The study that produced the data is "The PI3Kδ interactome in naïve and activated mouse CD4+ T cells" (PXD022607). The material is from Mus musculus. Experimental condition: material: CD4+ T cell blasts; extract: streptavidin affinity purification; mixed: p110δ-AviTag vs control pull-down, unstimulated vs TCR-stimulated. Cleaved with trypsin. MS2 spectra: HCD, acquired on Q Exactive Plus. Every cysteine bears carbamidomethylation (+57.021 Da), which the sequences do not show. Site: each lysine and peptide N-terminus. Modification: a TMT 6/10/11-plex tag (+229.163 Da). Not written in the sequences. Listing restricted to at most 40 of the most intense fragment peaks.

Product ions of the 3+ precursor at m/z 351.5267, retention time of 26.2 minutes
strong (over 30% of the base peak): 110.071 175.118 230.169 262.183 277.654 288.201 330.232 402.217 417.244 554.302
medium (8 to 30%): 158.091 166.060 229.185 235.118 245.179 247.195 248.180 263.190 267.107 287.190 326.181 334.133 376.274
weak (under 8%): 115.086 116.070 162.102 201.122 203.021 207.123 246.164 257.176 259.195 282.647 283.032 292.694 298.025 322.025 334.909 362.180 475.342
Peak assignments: b2 at 402.217; y4++ at 277.654; immonium H at 110.071; intact tag at 230.169; y1 at 175.118; y2 at 288.201; y3 at 417.244; y4 at 554.302; internal PH at 235.118; b1 at 287.190; internal HE at 267.107; y1-NH3 at 158.091; y5++ at 326.181; internal PH-CO at 207.123; a1 at 259.195
Suggested sequence: GDPHELR [99%]
Molecular formula: C42[13C]4H74N13[15N]O14
Matched intensity: 66%
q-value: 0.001
Precursor neutral mass: 1051.558 Da
Residues the ladder does not order: none